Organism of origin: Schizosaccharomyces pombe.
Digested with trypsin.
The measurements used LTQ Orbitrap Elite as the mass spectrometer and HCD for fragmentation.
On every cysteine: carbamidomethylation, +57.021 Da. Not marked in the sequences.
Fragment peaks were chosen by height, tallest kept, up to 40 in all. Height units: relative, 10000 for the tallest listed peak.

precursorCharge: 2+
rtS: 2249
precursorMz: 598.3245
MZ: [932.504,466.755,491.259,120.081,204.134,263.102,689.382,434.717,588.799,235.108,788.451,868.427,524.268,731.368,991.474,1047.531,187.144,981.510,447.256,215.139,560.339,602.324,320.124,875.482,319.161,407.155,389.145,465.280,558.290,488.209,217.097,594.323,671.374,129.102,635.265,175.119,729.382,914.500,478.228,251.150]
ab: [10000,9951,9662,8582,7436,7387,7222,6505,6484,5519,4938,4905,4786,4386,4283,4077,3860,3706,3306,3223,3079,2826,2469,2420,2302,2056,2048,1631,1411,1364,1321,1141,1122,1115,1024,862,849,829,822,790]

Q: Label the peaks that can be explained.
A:
175.119 → y1
602.324 → y5
731.368 → y6
868.427 → y7
434.717 → y7 2+
981.510 → y8
491.259 → y8 2+
215.139 → b2
465.280 → b4
594.323 → b5
187.144 → a2

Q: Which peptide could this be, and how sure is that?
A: TILHEGQLER (prob. 99%)
Likely co-fragmented peptide: FDGSVEIKDGK (2+, m/z 597.80): y2 204.134, b2 263.102, y3 319.161, b3 320.124, b4 407.155, y4 447.256, y5 560.339, b6 635.265, y6 689.382, y7 788.451, y8 875.482, y9 932.504, b9 991.474, y10 1047.531